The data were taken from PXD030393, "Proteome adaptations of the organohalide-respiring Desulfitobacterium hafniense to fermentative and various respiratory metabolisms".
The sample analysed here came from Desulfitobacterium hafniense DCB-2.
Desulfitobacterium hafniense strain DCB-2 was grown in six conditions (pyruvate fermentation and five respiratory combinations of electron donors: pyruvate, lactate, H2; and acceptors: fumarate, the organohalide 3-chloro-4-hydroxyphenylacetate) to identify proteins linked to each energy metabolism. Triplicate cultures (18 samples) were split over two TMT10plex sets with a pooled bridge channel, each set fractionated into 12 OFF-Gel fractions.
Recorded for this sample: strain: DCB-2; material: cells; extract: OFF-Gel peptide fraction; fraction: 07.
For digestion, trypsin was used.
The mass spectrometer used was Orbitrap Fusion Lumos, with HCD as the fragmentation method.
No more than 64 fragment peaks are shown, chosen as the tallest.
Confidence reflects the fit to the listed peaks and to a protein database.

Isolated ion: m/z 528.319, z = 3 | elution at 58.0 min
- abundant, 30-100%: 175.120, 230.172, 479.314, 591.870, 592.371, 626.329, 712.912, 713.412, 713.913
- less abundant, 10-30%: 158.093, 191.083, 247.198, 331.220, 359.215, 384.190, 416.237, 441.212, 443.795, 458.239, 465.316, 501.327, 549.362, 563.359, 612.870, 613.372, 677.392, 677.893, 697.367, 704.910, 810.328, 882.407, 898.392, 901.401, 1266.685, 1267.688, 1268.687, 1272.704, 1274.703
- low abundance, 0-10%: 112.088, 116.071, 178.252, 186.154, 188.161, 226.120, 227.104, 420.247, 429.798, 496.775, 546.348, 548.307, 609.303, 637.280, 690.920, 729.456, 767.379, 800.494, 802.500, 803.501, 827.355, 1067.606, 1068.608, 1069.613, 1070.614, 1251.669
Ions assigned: Imm-R-NH3 = 112.088; y1-NH3 = 158.093; y1 = 175.120; PAG internal = 226.120; intact tag = 230.172; a1 = 331.220; b1 = 359.215; y3-NH3 = 384.190; b2 = 416.237; y4-NH3 = 441.212; b4++ = 443.795; y4 = 458.239; b5++ = 479.314; a3 = 501.327; b7++ = 563.359; b8++ = 591.870; b8++ isotope = 592.371; y6-NH3 = 609.303; y10++ = 612.870; y10++ isotope = 613.372; y6 = 626.329; y7 = 697.367
What it could be:
* [TMT6plex]-EGIK[TMT6plex]APAGPER	very strong, 99%
Modifications: a TMT 6/10/11-plex tag on the N-terminus and a TMT 6/10/11-plex tag on K4 | Protein: 4-phytase (Dhaf_0453, B8G1Z7) | Position in protein: 464-474 | Precursor neutral mass: 1581.935 Da